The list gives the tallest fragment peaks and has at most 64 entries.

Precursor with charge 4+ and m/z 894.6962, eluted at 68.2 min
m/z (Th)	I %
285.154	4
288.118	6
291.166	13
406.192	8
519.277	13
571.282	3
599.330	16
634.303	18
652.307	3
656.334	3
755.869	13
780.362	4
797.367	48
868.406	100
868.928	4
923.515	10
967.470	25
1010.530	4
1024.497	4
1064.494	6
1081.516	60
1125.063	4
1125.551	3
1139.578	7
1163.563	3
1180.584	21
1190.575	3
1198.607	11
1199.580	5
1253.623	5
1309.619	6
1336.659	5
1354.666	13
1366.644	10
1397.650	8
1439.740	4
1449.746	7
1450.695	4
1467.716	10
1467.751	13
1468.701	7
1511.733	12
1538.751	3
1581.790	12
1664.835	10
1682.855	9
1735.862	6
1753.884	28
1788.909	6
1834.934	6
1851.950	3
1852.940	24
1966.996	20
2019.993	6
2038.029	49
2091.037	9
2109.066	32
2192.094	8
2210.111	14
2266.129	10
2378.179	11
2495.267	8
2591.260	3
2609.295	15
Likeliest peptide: YKGHLPNISENTLNTAVNAATGEVNVAYDLDGSK (confidence 99%)
Mods: none
Formula: C154H243N43O55
Precursor error: +0.5 ppm
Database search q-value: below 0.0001
Protein: Aconitate hydratase, mitochondrial (SMACR_05601, A0A8S8ZDA9)
Interpreted peaks: y8+ 868.41, y10+ 1081.52, b19+ 2038.03, y7+ 797.37, b20+ 2109.07, b16+ 1753.88, y9+ 967.47, b17+ 1852.94, y11+ 1180.58, b18+ 1967.00, y6+ 634.30, b5+ 599.33, b25+ 2609.30, b21+ 2210.11, y5+ 519.28, b12+ 1354.67, b13+ 1467.75, y3+ 291.17, b14+ 1581.79, b23++ 1198.61, b23-H2O+ 2378.18, y13+ 1366.64, b8+ 923.52, y14+ 1467.72, b15-H2O+ 1664.84, b20-H2O+ 2091.04, b15+ 1682.86, b21-H2O+ 2192.09, y4+ 406.19, b24+ 2495.27, b10+ 1139.58, b13-H2O+ 1449.75, b17-H2O+ 1834.93, y10-NH3+ 1064.49, y12+ 1309.62, TGE internal 288.12, b19-H2O+ 2019.99, b16-H2O+ 1735.86, b11+ 1253.62, b12-H2O+ 1336.66, b16-NH3++ 868.93, b9+ 1010.53, AVN internal 285.15, b22-H2O++ 1125.06, b25-H2O+ 2591.26, y11-NH3+ 1163.56, b22-NH3++ 1125.55, y15+ 1538.75, b18+++ 656.33

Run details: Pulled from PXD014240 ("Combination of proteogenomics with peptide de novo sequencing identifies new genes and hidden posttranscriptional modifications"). In terms of species, the sample is from Sordaria macrospora. Sample conditions: strain: R19027 (wild type); genotype: wild type; genome: PRJNA391581; material: mycelium; time: 7 days; medium: BMM liquid medium; method: trypsin digestion, pH 8. Proteins were cut into peptides with trypsin.